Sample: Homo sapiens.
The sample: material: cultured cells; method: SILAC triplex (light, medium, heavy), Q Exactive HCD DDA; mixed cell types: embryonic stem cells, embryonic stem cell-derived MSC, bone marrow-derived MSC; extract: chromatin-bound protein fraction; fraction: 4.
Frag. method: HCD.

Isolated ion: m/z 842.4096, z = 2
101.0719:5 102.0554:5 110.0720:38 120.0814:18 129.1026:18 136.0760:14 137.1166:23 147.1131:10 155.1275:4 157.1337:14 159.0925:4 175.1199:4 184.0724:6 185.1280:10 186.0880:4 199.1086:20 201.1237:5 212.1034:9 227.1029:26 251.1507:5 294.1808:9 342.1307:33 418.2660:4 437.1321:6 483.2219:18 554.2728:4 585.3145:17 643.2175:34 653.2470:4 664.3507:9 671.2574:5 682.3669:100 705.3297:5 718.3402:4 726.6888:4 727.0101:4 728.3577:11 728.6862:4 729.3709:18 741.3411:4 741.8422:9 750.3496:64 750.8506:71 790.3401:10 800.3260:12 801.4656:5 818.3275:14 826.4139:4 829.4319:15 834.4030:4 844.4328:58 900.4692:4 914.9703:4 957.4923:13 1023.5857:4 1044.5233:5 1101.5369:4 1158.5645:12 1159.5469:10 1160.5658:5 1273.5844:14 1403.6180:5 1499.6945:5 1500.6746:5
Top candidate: ALPEDGGSGAFPPGHFK (0.99)
Monoisotopic mass: 1682.8053 Da; Precursor mass error: -0.4 ppm; Intensity explained: 60%; Bond coverage: 12 of 16; Protein match: Fibroblast growth factor 2 (FGF2, P09038); Location: 144-160; Species: Homo sapiens
Peaks accounted for: Imm-E 102.0554, Imm-H 110.0720, Imm-F 120.0814, y1-H2O 129.1026, y1 147.1131, a2 157.1337, b2 185.1280, internal-PE-CO 199.1086, internal-PE 227.1029, y2 294.1808, internal-PED 342.1307, y5 585.3145, y6 682.3669, y15-H2O++ 741.3411, y15-NH3++ 741.8422, y15++ 750.3496, y15++ M+1 750.8506, y7 829.4319, y8 900.4692, y9 957.4923, y10 1044.5233, y11 1101.5369, y12 1158.5645, y13 1273.5844, y15 1499.6945